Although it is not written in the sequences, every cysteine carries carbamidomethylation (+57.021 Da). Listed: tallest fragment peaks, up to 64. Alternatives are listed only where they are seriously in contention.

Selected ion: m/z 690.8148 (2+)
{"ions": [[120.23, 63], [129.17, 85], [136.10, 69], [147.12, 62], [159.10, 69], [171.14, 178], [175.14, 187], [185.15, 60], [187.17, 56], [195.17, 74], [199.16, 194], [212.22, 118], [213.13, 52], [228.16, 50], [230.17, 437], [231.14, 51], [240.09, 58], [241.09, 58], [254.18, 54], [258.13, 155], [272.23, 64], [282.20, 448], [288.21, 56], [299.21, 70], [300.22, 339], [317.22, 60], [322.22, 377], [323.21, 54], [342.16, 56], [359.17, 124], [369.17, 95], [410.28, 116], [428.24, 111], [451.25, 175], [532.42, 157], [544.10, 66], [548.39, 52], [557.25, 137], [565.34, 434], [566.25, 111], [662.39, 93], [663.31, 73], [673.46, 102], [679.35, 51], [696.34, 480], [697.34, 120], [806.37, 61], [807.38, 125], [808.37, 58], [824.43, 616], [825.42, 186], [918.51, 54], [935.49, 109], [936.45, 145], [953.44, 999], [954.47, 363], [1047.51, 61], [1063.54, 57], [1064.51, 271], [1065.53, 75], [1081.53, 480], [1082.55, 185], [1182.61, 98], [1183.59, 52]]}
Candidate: (+27.99)-GITQEQMNEFR (90%)
Chemical formula: C57H89N17O21S
Theoretical neutral mass: 1379.6140 Da
Matched intensity: 76%
Bond coverage: 9 of 10
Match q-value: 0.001
From protein: Alpha-actinin-2 (ACTN2, P35609)
Protein positions: 749-759
Neutral mass: 1379.615 Da
Residues whose order the peaks leave open: G1-I2
Fragment annotation: immonium F = 120.23, a2+ = 171.14, y1+ = 175.14, b2+ = 199.16, a3+ = 272.23, b3-H2O+ = 282.20, b3+ = 300.22, y2+ = 322.22, b4-H2O+ = 410.28, b4+ = 428.24, y3+ = 451.25, y8-H2O++ = 532.42, y4-NH3+ = 548.39, b5+ = 557.25, y4+ = 565.34, y4+ isotope = 566.25, y5-NH3+ = 679.35, y5+ = 696.34, y5+ isotope = 697.34, y6-H2O+ = 806.37, y6-NH3+ = 807.38, y6-NH3+ isotope = 808.37, y6+ = 824.43, y6+ isotope = 825.42, y7-H2O+ = 935.49, y7-NH3+ = 936.45, y7+ = 953.44, y7+ isotope = 954.47, y8-H2O+ = 1063.54, y8-NH3+ = 1064.51, y8-NH3+ isotope = 1065.53, y8+ = 1081.53, y8+ isotope = 1082.55, y9+ = 1182.61, y9+ isotope = 1183.59

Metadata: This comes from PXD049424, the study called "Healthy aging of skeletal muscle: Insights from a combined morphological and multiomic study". Species of origin: Homo sapiens. Sample conditions: material: skeletal muscle biopsy; clinical group: healthy (no neuromuscular disorder); extract: whole tissue protein lysate, tryptic digest. The digesting enzyme was trypsin. Instrument = Orbitrap Fusion Lumos; fragmentation = HCD. Expect fragment mass errors of up to 0.5 m/z.